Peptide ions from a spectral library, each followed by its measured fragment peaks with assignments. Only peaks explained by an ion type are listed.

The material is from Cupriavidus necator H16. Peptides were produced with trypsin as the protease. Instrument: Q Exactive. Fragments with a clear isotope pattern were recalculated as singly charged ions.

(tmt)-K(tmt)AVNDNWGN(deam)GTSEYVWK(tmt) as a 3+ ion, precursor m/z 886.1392
[136.077, 157] (imm Y)
[159.093, 397] (imm W)
[230.172, 999] (cleaved tag)
[376.278, 673] (y1)
[562.358, 589] (y2)
[661.427, 228] (y3)
[757.538, 108] (b3)
[824.490, 190] (y4)
[986.608, 817] (b5)
[1040.565, 125] (y6)
[1100.651, 480] (b6)
[1198.639, 109] (y8)
[1286.728, 141] (b7)
[1458.780, 338] (b9)
[1515.801, 107] (b10)
[1832.929, 116] (b13)
Match confidence: good, 95%